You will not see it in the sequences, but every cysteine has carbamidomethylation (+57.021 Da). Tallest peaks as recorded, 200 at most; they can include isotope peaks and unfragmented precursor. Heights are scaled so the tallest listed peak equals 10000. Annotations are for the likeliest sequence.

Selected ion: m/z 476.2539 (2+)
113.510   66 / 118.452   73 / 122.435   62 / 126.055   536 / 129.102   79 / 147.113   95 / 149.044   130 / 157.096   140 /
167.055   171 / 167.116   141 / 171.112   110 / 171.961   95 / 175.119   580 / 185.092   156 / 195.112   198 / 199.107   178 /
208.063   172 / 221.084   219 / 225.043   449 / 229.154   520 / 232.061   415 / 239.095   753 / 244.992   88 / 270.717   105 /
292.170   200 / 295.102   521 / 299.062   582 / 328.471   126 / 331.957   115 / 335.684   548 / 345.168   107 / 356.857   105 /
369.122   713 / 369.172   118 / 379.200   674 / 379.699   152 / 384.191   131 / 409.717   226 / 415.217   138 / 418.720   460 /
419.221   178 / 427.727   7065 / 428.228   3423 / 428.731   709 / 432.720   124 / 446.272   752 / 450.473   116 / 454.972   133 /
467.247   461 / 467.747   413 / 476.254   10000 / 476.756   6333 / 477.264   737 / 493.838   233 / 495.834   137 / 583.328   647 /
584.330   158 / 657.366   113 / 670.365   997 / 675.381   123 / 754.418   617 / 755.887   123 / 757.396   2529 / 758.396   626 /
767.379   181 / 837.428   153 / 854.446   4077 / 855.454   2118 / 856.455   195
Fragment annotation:
y1 +R 175.119
y4 +SLA 446.272
y5 +H 583.328
y5²⁺ 292.170
y6 +S 670.365
y6²⁺ 335.684
y7 +S 757.396
y7²⁺ 379.200
y8 +P 854.446
y8²⁺ 427.727
b2 +PP 195.112
b4 +SS 369.172
y8-NH3 837.428
y8-H2O²⁺ 418.720
a2 167.116
prec-H2O²⁺ 467.247
prec²⁺ 476.254
int. PS-CO 157.096
int. PS 185.092
y7²⁺ isotope 379.699
y8-H2O²⁺ isotope 419.221
y8²⁺ isotope 428.228
y8²⁺ 2nd isotope 428.731
prec-H2O²⁺ isotope 467.747
prec²⁺ isotope 476.756
y5 isotope 584.330
y7 isotope 758.396
y8 isotope 855.454
y8 2nd isotope 856.455
Assignment: PPSSHSLAR - firm, 99%
PTMs: none; Formula: C40H66N14O13; Error: -0.1 ppm; Share of listed intensity explained: 82%; Cleavages seen: 6 of 8; Protein match: Protein Daple (CCDC88C, Q9P219); Protein's organism: Homo sapiens; Residues whose order the peaks leave open: S6-A8

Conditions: The biological source of the sample is Homo sapiens. Frag. method: HCD.